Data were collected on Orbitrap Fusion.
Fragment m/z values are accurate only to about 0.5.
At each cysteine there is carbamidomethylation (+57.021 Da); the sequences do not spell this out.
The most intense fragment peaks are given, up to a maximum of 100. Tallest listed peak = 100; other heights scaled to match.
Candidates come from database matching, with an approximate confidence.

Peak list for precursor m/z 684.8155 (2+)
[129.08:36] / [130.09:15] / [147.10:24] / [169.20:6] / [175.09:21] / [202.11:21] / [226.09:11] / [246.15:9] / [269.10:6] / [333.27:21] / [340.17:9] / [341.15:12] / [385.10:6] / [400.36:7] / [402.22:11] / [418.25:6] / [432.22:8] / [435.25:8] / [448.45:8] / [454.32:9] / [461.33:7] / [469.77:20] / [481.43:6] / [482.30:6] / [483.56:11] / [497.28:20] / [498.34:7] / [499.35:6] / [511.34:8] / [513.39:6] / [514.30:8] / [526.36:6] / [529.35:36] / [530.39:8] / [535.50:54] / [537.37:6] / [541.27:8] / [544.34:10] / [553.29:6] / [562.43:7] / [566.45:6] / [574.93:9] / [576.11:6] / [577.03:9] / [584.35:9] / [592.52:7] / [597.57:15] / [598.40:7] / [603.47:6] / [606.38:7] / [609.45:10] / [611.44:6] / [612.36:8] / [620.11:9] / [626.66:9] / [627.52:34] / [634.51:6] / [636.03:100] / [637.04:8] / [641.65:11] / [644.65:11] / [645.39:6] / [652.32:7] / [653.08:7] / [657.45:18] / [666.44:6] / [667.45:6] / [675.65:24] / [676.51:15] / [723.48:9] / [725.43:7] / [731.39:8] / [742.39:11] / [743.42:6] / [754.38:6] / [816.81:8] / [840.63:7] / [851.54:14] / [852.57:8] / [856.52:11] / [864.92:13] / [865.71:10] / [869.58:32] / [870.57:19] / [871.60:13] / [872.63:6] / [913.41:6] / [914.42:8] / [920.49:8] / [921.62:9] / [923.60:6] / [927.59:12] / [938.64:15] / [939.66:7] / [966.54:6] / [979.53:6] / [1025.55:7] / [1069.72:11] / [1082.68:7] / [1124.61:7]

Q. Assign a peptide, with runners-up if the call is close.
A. SNMS(+79.97)PDKPVSVK - 99%

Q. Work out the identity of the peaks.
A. 129.08: y1-H2O, 147.10: y1, 202.11: b2, 246.15: y2, 333.27: y3, 402.22: b4-H3PO4, 432.22: y4, 511.34: y5-H2O, 513.39: b10-H3PO4 2+, 529.35: y5, 530.39: y5 13C, 535.50: y10-H3PO4 2+, 584.35: y10 2+, 636.03: prec-H3PO4 2+, 657.45: y6, 742.39: b7-H3PO4, 743.42: b7-H3PO4 13C, 851.54: y8-H2O, 869.58: y8, 870.57: y8 13C, 938.64: y9-H3PO4, 939.66: y9-H3PO4 13C, 1025.55: b10-H3PO4, 1124.61: b11-H3PO4

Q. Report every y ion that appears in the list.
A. y1, y2, y3, y4, y5, y6, y8 and y10.

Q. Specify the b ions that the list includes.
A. b2.

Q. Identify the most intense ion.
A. m/z 636.03: prec-H3PO4 2+, the whole peptide after loss of phosphoric acid.

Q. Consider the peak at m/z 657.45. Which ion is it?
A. m/z 657.45 is assigned as y6, that is, the last 6 residues (KPVSVK), charge 1+.